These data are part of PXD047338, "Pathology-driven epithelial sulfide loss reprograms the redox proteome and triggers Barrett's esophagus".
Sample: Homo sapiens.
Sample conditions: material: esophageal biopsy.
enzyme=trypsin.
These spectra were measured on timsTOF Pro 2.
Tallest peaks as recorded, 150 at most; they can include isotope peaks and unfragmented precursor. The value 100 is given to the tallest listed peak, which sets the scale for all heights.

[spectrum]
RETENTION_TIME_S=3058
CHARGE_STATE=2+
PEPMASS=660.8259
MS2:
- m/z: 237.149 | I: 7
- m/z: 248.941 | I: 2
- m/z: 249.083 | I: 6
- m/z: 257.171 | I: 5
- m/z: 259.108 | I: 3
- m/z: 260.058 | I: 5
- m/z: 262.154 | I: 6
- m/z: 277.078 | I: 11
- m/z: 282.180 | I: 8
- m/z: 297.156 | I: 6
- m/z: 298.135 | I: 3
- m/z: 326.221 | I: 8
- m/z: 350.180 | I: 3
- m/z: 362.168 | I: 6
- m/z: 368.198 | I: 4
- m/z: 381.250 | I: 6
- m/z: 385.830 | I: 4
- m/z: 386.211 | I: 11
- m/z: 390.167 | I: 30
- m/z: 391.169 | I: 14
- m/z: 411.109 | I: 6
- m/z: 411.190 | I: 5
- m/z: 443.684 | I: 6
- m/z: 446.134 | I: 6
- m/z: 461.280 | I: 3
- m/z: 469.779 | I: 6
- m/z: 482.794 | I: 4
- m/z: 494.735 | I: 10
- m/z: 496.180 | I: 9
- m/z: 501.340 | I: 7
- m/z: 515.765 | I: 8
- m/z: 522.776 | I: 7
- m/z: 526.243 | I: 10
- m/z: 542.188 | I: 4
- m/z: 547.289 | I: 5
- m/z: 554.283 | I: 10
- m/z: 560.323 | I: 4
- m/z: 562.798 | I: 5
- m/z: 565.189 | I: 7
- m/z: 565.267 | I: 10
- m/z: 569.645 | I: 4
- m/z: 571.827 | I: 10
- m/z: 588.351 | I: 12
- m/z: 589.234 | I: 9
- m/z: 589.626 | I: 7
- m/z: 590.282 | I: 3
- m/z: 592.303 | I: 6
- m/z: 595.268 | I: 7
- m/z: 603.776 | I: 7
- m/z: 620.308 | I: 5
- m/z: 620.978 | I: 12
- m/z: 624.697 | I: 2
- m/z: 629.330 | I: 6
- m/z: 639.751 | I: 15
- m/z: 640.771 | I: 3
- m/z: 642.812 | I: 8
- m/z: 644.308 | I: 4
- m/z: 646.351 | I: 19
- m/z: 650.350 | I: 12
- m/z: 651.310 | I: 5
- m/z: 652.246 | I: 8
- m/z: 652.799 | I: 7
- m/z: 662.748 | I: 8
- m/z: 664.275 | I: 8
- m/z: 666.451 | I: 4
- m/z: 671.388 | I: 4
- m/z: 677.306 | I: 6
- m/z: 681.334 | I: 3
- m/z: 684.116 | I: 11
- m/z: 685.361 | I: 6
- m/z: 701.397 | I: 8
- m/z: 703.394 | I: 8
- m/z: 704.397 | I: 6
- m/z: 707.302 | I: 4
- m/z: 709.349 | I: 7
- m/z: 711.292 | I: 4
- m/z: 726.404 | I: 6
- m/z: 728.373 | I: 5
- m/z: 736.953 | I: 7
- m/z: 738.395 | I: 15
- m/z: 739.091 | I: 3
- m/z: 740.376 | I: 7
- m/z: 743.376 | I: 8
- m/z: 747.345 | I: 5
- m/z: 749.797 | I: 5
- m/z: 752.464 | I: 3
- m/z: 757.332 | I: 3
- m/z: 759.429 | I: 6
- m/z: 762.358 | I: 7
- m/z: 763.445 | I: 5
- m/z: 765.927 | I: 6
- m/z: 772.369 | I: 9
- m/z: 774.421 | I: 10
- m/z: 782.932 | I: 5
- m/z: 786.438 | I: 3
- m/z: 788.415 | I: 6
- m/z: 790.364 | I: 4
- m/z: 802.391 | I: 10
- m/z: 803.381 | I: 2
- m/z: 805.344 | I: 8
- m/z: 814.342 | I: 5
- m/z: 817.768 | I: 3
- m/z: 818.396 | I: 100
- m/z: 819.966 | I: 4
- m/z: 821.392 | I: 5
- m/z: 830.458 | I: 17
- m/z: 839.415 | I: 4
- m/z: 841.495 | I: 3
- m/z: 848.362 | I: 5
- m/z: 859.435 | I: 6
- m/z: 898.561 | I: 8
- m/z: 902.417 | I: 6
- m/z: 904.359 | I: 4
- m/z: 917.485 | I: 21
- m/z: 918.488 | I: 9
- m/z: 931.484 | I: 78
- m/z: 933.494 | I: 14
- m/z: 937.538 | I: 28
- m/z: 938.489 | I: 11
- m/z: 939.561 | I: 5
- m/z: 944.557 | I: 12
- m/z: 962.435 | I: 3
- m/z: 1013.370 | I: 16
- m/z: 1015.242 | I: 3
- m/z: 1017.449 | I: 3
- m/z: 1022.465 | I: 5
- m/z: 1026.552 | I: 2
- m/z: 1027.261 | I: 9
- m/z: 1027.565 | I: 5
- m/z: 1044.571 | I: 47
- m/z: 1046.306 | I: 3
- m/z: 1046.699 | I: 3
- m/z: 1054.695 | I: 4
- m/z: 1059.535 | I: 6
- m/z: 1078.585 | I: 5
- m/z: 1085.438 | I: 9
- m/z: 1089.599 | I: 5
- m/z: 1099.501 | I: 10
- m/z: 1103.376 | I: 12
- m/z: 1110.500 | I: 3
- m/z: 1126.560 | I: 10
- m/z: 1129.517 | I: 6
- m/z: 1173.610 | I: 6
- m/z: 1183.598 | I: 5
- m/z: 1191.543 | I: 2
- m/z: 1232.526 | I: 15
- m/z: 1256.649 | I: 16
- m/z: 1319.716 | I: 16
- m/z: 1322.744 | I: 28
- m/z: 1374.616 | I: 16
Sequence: M[Oxidation]ELIDDNTVVR
ID confidence: 99%
Other candidates: none in contention
PTMs: oxidation on M1 | Formula: C54H93N15O21S | Precursor mass error: -1.4 ppm | Bond coverage: 5 of 10 | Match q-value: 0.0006 | Protein match: Epithelial splicing regulatory protein 1 (ESRP1, Q6NXG1) | Protein positions: 218-228 | Residues the ladder does not order: N7-R11
Fragment matches: 588.35 is y5 | 818.40 is y7 | 931.48 is y8 | 1044.57 is y9 | 1173.61 is y10 | 390.17 is b3 | 685.36 is y6-H2O | 1026.55 is y9-H2O | 554.28 is b5-CH4SO | 1129.52 is b10-NH3 | 362.17 is a3 | 391.17 is b3+i